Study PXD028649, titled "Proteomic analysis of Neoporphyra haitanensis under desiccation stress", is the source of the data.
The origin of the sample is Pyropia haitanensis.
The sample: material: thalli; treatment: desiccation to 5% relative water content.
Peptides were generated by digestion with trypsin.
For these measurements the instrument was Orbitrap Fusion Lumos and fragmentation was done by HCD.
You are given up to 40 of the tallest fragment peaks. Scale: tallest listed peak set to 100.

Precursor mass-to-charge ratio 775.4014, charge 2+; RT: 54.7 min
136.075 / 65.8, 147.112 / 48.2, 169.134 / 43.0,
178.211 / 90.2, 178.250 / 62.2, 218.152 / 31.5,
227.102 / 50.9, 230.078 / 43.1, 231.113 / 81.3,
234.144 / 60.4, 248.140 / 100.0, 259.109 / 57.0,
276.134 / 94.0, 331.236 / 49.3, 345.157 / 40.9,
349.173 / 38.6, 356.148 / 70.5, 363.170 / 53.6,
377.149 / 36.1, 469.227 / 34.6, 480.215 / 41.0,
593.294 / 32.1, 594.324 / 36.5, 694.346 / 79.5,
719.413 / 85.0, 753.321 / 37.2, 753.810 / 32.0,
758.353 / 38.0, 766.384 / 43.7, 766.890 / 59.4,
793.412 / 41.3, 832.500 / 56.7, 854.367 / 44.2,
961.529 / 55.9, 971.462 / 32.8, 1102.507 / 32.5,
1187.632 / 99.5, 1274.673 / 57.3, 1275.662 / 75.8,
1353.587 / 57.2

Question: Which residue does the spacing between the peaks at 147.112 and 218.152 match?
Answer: They sit 71.040 apart, and that matches alanine (A) (residue mass 71.037).

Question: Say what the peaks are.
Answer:
248.140 a2
1187.632 y11
276.134 b2
719.413 y7
356.148 PEE internal
766.890 prec-NH3²⁺
1274.673 y12
259.109 b2-NH3
832.500 y8
961.529 y9
363.170 b3
227.102 PE internal
331.236 y3
147.112 y1
345.157 b3-H2O
594.324 y11²⁺
971.462 b9-H2O
1102.507 b10-H2O
218.152 y2

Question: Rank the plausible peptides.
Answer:
1) QFSPEEISAMVLAK | 99%

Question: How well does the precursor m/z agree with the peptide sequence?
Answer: The computed m/z is 775.4002; the error is therefore +1.6 ppm.